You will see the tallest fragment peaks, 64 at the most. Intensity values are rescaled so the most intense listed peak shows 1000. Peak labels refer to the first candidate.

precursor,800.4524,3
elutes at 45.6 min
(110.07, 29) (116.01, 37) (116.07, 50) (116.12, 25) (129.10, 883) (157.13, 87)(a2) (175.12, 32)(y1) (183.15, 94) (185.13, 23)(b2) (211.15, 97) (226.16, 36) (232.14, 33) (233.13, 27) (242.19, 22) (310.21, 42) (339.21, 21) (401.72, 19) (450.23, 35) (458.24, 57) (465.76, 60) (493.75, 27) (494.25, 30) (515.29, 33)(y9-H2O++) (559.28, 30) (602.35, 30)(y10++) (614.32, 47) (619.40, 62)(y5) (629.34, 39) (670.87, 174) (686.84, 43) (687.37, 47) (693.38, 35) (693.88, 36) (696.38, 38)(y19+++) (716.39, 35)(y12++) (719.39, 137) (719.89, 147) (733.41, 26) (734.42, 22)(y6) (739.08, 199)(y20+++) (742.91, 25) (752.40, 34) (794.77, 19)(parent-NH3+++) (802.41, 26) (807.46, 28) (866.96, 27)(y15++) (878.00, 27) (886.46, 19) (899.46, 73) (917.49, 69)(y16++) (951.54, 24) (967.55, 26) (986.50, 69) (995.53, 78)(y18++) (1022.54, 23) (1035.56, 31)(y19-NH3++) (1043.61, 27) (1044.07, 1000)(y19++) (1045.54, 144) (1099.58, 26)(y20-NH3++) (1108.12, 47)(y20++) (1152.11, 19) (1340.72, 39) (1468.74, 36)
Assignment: AIKPGVTTAELDRLAEDFILAR
Conf.: fairly confident, 90%
Modifications: none
Formula: C107H179N29O33
Calculated monoisotopic mass: 2398.3220 Da
Mass error: +5.6 ppm
Matched intensity: 38%
Observed mass: 2398.335 Da

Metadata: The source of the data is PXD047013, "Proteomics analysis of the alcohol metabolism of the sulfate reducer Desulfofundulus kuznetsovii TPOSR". Material from Desulfofundulus sp. TPOSR was analysed. Sample details: strain: TPOSR (DSM 110707); genome: GCF_011393055.1; material: cells; treatment: lactate (20 mM) as electron donor; time: mid-exponential phase. The peptides result from digestion with trypsin. Spectra were acquired by HCD fragmentation; the instrument was Orbitrap Exploris 480.